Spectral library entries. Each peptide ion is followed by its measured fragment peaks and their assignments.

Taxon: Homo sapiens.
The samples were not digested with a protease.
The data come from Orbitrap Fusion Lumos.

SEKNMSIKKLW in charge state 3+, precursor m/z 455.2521
    1363.736 [100] <prec+>
    1147.662 [34] <y9+>
    129.102 [22]
    1177.658 [19]
    188.070 [16]
    189.087 [14] <a2+>
    1258.693 [13] <y10-H2O+>
    1345.726 [13]
    159.091 [13] <W immonium>
    1159.646 [12] <b10+>
    1019.567 [11] <y8+>
    1130.644 [9] <y9-NH3+>
    943.573 [9]
    217.082 [8] <b2+>
    205.097 [8] <y1+>
    774.487 [8] <y6+>
    1309.706 [8]
    574.373 [7] <y4+>
    1317.730 [7]
    687.454 [6] <y5+>
    446.276 [6] <y3+>
    1046.563 [5] <b9+>
    796.538 [5]
    905.524 [5] <y7+>
    459.219 [4] <b4+>
    677.290 [4] <b6+>
    909.621 [4]
    722.376 [4]
    815.479 [4]
    562.264 [3] <a5+>
    1276.703 [3] <y10+>
    171.076 [3]
    514.260 [3]
    318.181 [3] <y2+>
    1285.651 [3]
    1141.641 [3] <b10-H2O+>
    590.257 [3] <b5+>
    570.395 [3]
    561.307 [3]
    120.081 [3]
    574.837 [3]
    370.281 [3] <int(IKK)>
    257.197 [3] <int(KK)>
    154.049 [3]
    1119.588 [3]
    136.076 [3]
    702.393 [2]
    415.748 [2]
    126.055 [2]
    918.469 [2] <b8+>
    1002.546 [2] <y8-NH3+>
    240.134 [2]
    565.330 [2] <y9-H2O++>
    110.071 [2]
    659.279 [2] <b6-H2O+>
    649.295 [2] <a6+>
    237.123 [2]
    790.373 [2] <b7+>
    534.022 [1]
    242.186 [1] <int(IK)>
    830.489 [1]
    534.275 [1]
    449.581 [1]
    420.571 [1]
Reliability: confident, 99%

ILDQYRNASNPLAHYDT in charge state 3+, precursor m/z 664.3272
    1764.789 [100] <y15+>
    1877.873 [50] <y16+>
    816.387 [36] <y7+>
    199.180 [25] <a2+>
    1645.730 [18]
    1649.762 [15] <y14+>
    1230.583 [14]
    1175.577 [13] <b10+>
    1367.641 [12]
    1747.768 [12] <y15-NH3+>
    930.432 [11] <y8+>
    535.214 [11] <y4+>
    1530.700 [11]
    227.175 [9] <b2+>
    1033.371 [9]
    1746.765 [8] <y15-H2O+>
    1521.705 [8] <y13+>
    949.410 [7]
    1159.546 [7]
    697.329 [7] <int(PLAHYD)>
    1758.818 [6]
    606.251 [6] <y5+>
    1729.756 [6]
    1343.668 [5]
    136.076 [5] <Y immonium>
    974.501 [4] <b8+>
    110.071 [4] <H immonium>
    1871.896 [4] <b16+>
    1339.647 [4]
    182.081 [4]
    816.875 [4] <y14-NH3++>
    1146.452 [4]
    1061.540 [4] <b9+>
    1480.727 [3]
    1643.788 [3]
    129.102 [3]
    451.130 [3]
    748.339 [3]
    1062.512 [3]
    1513.679 [3]
    1252.616 [3]
    835.369 [3]
    1157.567 [3] <b10-H2O+>
    1358.641 [3] <y12+>
    1842.845 [3]
    896.375 [2]
    1502.703 [2]
    1402.651 [2]
    342.202 [2] <b3+>
    419.239 [2] <int(PLAH)>
    1017.468 [2] <y9+>
    946.507 [2] <a8+>
    919.331 [2]
    1043.524 [2] <b9-H2O+>
    582.301 [2] <int(PLAHY)>
    120.081 [2]
    1702.787 [2]
    301.128 [2] <int(HY)>
    834.379 [2]
    719.332 [2] <y6+>
    416.155 [2] <int(HYD)>
    948.456 [2]
    209.102 [2] <int(AH)>
    1319.463 [2]
Reliability: confident, 99%

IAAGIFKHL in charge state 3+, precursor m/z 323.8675
    269.160 [100] <y2+>
    231.124 [61]
    115.087 [46]
    714.428 [34] <y6+>
    544.324 [34] <y4+>
    565.325 [32]
    143.118 [29]
    129.102 [27]
    143.081 [26]
    276.170 [25]
    197.001 [23]
    110.071 [19] <H immonium>
    251.150 [17] <y2-H2O+>
    120.081 [13] <F immonium>
    397.255 [12] <y3+>
    200.103 [12] <int(AAG)>
    636.361 [12]
    245.930 [10]
    122.081 [10]
    203.143 [10]
    157.133 [9] <a2+>
    395.217 [9]
    153.138 [9]
    785.464 [7] <y7+>
    242.149 [5] <int(AGI)>
    373.244 [5]
    263.942 [5]
    555.342 [4]
    470.203 [4]
    156.076 [4]
    223.155 [4]
    830.389 [4]
    413.230 [4] <int(FKH)>
    279.081 [4]
    717.645 [4]
    621.111 [4]
    385.234 [4]
    526.316 [4] <y4-H2O+>
    244.971 [3]
    171.113 [3]
    431.240 [3]
    186.120 [3]
    386.793 [3]
    358.930 [3]
    391.614 [3]
    132.101 [3] <y1+>
    446.713 [3]
    393.738 [2]
    185.130 [2] <b2+>
    208.554 [2]
    185.841 [2]
    192.324 [2]
    157.334 [2]
    161.872 [2]
    123.993 [2]
    126.190 [2]
    120.808 [1]
    236.109 [1]
    114.937 [1]
    126.012 [1]
    106.254 [1]
    104.070 [1]
    246.938 [1]
Reliability: confident, 99%

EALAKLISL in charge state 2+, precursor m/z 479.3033
    219.134 [100] <y2+>
    129.102 [75]
    608.375 [73] <b6-H2O+>
    132.102 [56] <y1+>
    644.433 [55] <y6+>
    721.459 [55] <b7-H2O+>
    120.081 [38]
    757.517 [38] <y7+>
    573.396 [33] <y5+>
    173.092 [28] <a2+>
    539.389 [26]
    426.306 [26] <int(LAKL)>
    201.087 [24] <b2+>
    648.330 [22]
    590.365 [20]
    279.970 [19]
    296.160 [19] <b3-H2O+>
    201.123 [18] <y2-H2O+>
    363.154 [18]
    173.128 [17]
    136.076 [17]
    676.325 [17]
    513.339 [16]
    183.076 [14] <b2-H2O+>
    155.081 [14]
    567.331 [13]
    600.346 [13]
    355.270 [13] <int(KLI)>
    442.302 [13] <int(KLIS)>
    495.291 [13] <b5-H2O+>
    626.424 [13] <y6-H2O+>
    693.463 [12]
    808.491 [12] <b8-H2O+>
    215.139 [11]
    695.408 [11]
    957.398 [11]
    677.398 [9]
    367.197 [9] <b4-H2O+>
    739.473 [9] <b7+>
    200.139 [9] <int(AK)>
    790.483 [9]
    268.165 [8]
    914.487 [8]
    424.291 [8]
    939.548 [7]
    313.223 [7] <int(LAK)>
    747.400 [7]
    566.330 [7]
    469.277 [7]
    580.381 [7]
    347.235 [7]
    418.629 [7]
    226.154 [7]
    235.119 [6]
    404.748 [6] <b8-H2O++>
    314.171 [6] <b3+>
    197.128 [6]
    810.440 [6]
    242.186 [6] <int(KL)>
    385.207 [6] <b4+>
    375.224 [6]
    626.378 [6]
    789.410 [6]
    495.330 [6]
Reliability: confident, 99%

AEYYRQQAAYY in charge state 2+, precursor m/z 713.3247
    1081.503 [100] <b9+>
    136.076 [41] <Y immonium>
    1010.466 [37] <b8+>
    1053.509 [22] <a9+>
    345.143 [22] <y2+>
    1244.566 [19] <b10+>
    939.430 [18] <b7+>
    982.472 [12] <a8+>
    881.425 [9]
    1225.560 [9] <y9+>
    182.081 [8] <y1+>
    1062.495 [6] <y8+>
    1216.572 [6] <a10+>
    201.087 [6] <b2+>
    1313.655 [5]
    993.444 [5] <b8-NH3+>
    207.112 [5] <int(AY-CO)>
    899.437 [4] <y7+>
    235.107 [3] <int(AY)>
    173.092 [3] <a2+>
    683.314 [3] <b5+>
    1036.478 [3]
    811.375 [3] <b6+>
    828.405 [3]
    911.437 [3] <a7+>
    1064.476 [3] <b9-NH3+>
    810.388 [3]
    165.054 [3]
    1044.491 [2]
    483.228 [2]
    918.442 [2]
    921.414 [2] <b7-H2O+>
    739.353 [2]
    1128.508 [2]
    364.149 [2] <b3+>
    1057.472 [2]
    718.360 [2]
    299.138 [1]
    496.732 [1] <b8-H2O++>
    328.117 [1]
    847.401 [1]
    1198.547 [1]
    306.144 [1] <int(AAY)>
Reliability: confident, 99%

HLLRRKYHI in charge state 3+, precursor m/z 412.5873
    1122.662 [100]
    1104.651 [68] <b8+>
    1235.746 [67] <prec+>
    1076.656 [59] <a8+>
    985.608 [39] <y7+>
    1098.665 [25]
    1087.627 [21] <b8-NH3+>
    1059.629 [20]
    1218.727 [18]
    1189.738 [18]
    110.071 [17] <H immonium>
    334.937 [17]
    274.934 [11]
    950.567 [9] <b7-NH3+>
    967.596 [9] <b7+>
    770.417 [7]
    1172.712 [7]
    223.155 [5] <a2+>
    939.598 [5] <a7+>
    1081.658 [5] <y8-NH3+>
    968.586 [5] <y7-NH3+>
    922.569 [5]
    251.150 [4] <b2+>
    132.102 [4] <y1+>
    122.081 [4]
    240.951 [4]
    231.097 [3]
    129.102 [3]
    1200.700 [3]
    804.530 [3] <b6+>
    883.508 [3]
    932.555 [3]
    203.103 [3]
    406.585 [3] <prec-H2O+++>
    272.937 [3]
    256.923 [3]
    1072.620 [2]
    872.530 [2]
    329.206 [2] <y7+++>
    958.547 [2]
    369.222 [2]
    475.293 [2] <b7-H2O++>
    269.160 [2] <y2+>
    1052.680 [2]
    1069.607 [2]
    332.939 [2]
    188.070 [2]
    136.076 [2] <Y immonium>
    215.139 [1]
    607.365 [1]
    993.584 [1]
    375.228 [1]
    540.831 [1]
    159.091 [1]
    156.076 [1]
    407.247 [1]
    693.460 [1]
    120.081 [1]
    480.921 [1]
    521.809 [1]
    243.133 [1]
Reliability: confident, 99%